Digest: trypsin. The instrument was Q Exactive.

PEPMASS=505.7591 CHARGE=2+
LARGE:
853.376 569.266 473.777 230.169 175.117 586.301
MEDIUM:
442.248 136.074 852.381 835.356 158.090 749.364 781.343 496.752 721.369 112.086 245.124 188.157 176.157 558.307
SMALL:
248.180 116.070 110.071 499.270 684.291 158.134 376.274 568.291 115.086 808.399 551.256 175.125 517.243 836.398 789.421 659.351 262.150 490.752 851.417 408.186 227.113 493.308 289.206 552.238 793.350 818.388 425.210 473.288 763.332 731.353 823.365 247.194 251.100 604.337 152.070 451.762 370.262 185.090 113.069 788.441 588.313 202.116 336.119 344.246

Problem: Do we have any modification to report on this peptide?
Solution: Yes; a TMT 6/10/11-plex tag on the N-terminus.

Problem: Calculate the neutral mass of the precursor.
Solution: Applying (m/z − 1.00728) × 2 yields 1009.504 Da.

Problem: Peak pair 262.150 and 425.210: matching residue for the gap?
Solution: The difference is 163.060, which corresponds to tyrosine (Y), residue mass 163.063.

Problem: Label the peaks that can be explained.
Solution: 175.12 = y1, 262.15 = y2, 425.21 = y3, 569.27 = y5, 684.29 = y6, 442.25 = b2, 499.27 = b3, 586.30 = b4, 749.36 = b5, 836.40 = b6, 158.09 = y1-NH3, 245.12 = y2-NH3, 408.19 = y3-NH3, 551.26 = y5-H2O, 552.24 = y5-NH3, 568.29 = b4-H2O, 731.35 = b5-H2O, 818.39 = b6-H2O, 558.31 = a4, 721.37 = a5, 808.40 = a6, 496.75 = precursor-H2O^2, 251.10 = int SY, 112.09 = imm R-NH3, 136.07 = imm Y, 230.17 = whole tag

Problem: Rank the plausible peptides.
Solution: [TMT6plex]-PDGSYSR, probable, 85%

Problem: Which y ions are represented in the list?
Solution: y1, y2, y3, y5 and y6.

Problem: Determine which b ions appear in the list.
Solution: b2, b3, b4, b5 and b6.

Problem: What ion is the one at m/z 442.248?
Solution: mz=442.248; ion=b2; description=the first 2 residues (PD), charge 1+

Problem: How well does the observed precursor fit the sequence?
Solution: The mass error is +0.5 ppm, as the calculated m/z is 505.7589.